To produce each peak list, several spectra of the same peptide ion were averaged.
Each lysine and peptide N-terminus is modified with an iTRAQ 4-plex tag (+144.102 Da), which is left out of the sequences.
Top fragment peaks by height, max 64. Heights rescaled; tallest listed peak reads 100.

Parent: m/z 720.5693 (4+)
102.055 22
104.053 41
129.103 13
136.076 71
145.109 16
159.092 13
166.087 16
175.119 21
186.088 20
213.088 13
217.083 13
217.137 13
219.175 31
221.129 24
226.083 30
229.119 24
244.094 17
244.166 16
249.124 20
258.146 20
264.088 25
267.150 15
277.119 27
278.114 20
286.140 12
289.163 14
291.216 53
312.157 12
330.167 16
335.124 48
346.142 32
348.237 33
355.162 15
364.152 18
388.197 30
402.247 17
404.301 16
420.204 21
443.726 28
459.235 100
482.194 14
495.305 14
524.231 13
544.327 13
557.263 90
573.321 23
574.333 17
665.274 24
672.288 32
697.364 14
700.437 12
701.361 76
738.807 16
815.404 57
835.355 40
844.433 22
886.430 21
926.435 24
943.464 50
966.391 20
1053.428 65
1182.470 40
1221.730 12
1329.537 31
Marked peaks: 175.119 = y1, 289.163 = y2, 420.204 = y3, 557.263 = y4, 672.288 = y5, 835.355 = y6, 966.391 = y7, 1053.428 = y8, 1182.470 = y9, 1329.537 = y10, 665.274 = y10 2+, 738.807 = y11 2+, 388.197 = b2, 459.235 = b3, 701.361 = b5, 815.404 = b6, 943.464 = b8, 926.435 = b8-NH3, 186.088 = int NA, 217.083 = int DT, 221.129 = int TF-CO, 226.083 = int EN-H2O, 229.119 = int LD, 244.094 = int EN, 249.124 = int TF, 277.119 = int FE, 312.157 = int LDT-H2O, 330.167 = int LDT, 346.142 = int DTF-H2O, 364.152 = int DTF, 102.055 = imm E, 104.053 = imm M, 136.076 = imm Y, 145.109 = intact tag
Candidate peptides:
#1 NEALENAGMLDTFFESMYDHMNR, probability 0.99
Molecular formula: C120[13C]3H183N32[15N]O41S3
Calculated monoisotopic mass: 2878.2482 Da
Matched intensity: 66%
Cleavages seen: 16 of 22
Order not shown by the fragments: N1-E2, L4-E5, A7-G8, M9-T12

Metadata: Species of origin: Plasmodium falciparum. The spectra were recorded with HCD fragmentation.